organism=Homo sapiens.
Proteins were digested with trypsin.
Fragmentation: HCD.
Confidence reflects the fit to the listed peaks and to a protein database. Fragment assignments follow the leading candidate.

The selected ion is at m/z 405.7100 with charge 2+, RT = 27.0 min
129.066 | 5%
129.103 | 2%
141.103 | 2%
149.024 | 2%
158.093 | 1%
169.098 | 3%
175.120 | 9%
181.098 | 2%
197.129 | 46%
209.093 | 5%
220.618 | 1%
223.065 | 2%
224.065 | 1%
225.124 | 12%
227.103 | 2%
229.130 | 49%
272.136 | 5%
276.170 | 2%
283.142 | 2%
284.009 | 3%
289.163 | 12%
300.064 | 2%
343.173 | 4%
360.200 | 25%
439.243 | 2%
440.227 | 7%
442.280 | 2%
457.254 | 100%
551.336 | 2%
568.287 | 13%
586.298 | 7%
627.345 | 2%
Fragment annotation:
mz,ion
175.120,y1
289.163,y2
360.200,y3
457.254,y4
229.130,y4^2
586.298,y5
225.124,b2
158.093,y1-NH3
272.136,y2-NH3
343.173,y3-NH3
439.243,y4-H2O
440.227,y4-NH3
220.618,y4-NH3^2
568.287,y5-H2O
197.129,a2
141.103,internal-PA-CO
169.098,internal-PA
209.093,internal-EP-H2O
227.103,internal-EP
283.142,internal-PAN
Best hit: [Gln->pyro-Glu]-QIEPANR
Certainty: near certain, 99%
Modified residues: cyclisation to pyroglutamate on the N-terminus; Mass error: +2.8 ppm; Explained intensity: 91%; Source protein: Anillin (ANLN, Q9NQW6); Position in protein: 1041-1047